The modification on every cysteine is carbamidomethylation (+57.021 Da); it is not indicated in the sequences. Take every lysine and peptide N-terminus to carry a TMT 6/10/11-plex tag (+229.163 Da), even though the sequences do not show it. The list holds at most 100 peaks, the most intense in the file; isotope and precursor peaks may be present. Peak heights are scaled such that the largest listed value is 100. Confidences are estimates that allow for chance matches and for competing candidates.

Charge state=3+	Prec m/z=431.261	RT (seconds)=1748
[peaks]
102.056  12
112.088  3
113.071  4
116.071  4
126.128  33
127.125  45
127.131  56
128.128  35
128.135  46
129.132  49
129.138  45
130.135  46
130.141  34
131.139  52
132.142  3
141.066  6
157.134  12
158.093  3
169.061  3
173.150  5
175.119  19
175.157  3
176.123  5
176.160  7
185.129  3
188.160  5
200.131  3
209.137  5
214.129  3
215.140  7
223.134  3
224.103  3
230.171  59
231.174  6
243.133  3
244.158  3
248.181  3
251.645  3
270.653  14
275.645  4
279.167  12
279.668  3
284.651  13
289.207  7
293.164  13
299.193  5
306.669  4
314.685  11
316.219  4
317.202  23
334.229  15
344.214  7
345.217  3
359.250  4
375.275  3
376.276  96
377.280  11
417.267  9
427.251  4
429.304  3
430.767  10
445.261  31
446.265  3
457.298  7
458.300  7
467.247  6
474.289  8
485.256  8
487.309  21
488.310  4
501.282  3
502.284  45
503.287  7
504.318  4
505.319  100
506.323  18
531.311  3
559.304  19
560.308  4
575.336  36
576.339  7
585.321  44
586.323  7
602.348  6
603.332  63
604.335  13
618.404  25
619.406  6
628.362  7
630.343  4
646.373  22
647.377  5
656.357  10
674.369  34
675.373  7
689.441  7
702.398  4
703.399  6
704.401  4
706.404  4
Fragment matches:
376.276 y1 +K
505.319 y2 +E
618.404 y3 +L
689.441 y4 +A
317.202 b1 +S
445.261 b2 +Q
502.284 b3 +G
603.332 b4 +T
674.369 b5 +A
359.250 y1-NH3
487.309 y2-H2O
244.158 y2-H2O++
427.251 b2-H2O
485.256 b3-NH3
585.321 b4-H2O
656.357 b5-H2O
289.207 a1
417.267 a2
474.289 a3
575.336 a4
646.373 a5
157.134 internal AL-CO
185.129 internal AL
215.140 internal LE-CO
243.133 internal LE
102.056 Imm-E
230.171 whole tag
126.128 tag reporter
127.125 tag reporter
127.131 tag reporter
128.128 tag reporter
128.135 tag reporter
129.132 tag reporter
129.138 tag reporter
130.135 tag reporter
130.141 tag reporter
131.139 tag reporter
132.142 tag reporter isotope
231.174 whole tag isotope
377.280 y1 isotope
446.265 b2 isotope
488.310 y2-H2O isotope
503.287 b3 isotope
506.323 y2 isotope
576.339 a4 isotope
586.323 b4-H2O isotope
604.335 b4 isotope
619.406 y3 isotope
647.377 a5 isotope
675.373 b5 isotope
Candidate peptides:
1. SQGTALEK (confident, 99%)
Mods: only the fixed ones | Formula: C50[13C]8H100N12[15N]2O18 | Theoretical neutral mass: 1290.7549 Da | Matched intensity: 80% | Bond coverage: 7 of 7 | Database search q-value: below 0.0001 | Protein: Malate dehydrogenase, cytoplasmic (Mdh1, P14152) | Position in protein: 111-118 | Residues whose order the peaks leave open: none

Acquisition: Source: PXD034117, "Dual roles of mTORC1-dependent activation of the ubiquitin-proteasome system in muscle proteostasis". The sample derives from Mus musculus. Sample details: material: skeletal muscle. The protease used was trypsin. Which instrument? Q Exactive HF.